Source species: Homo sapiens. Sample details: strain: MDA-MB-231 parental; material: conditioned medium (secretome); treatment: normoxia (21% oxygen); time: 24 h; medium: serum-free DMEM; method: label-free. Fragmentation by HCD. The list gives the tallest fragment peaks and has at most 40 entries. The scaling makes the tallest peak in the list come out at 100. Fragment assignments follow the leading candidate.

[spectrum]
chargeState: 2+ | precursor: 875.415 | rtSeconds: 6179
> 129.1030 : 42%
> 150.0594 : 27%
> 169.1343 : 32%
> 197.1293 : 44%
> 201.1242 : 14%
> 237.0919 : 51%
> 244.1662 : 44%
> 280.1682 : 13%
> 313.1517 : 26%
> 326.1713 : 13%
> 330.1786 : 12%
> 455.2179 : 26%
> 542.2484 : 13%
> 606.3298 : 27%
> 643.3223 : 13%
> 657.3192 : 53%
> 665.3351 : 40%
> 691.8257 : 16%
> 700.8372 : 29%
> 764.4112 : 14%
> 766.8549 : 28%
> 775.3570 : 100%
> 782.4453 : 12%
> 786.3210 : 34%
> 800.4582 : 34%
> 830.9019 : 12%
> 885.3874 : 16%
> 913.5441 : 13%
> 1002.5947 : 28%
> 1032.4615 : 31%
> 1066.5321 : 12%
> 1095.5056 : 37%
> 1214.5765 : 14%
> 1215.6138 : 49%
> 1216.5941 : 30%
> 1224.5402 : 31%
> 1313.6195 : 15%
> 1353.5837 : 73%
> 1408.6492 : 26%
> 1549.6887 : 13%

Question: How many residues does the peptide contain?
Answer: The peptide is 16 residues long.

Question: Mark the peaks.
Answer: 150.0594 -> y1 +M, 237.0919 -> y2 +S, 665.3351 -> y6, 764.4112 -> y7 +V, 1095.5056 -> y10 +SED, 1224.5402 -> y11 +E, 1353.5837 -> y12 +E, 1549.6887 -> y14 +PV, 775.3570 -> y14++, 201.1242 -> b2 +IS, 766.8549 -> y14-NH3++, 280.1682 -> b3-H2O, 326.1713 -> internal PVE, 330.1786 -> internal SNK, 455.2179 -> internal PVEE, 542.2484 -> internal PVEES

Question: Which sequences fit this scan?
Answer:
#1 ISPVEESEDVSNKVSM	99%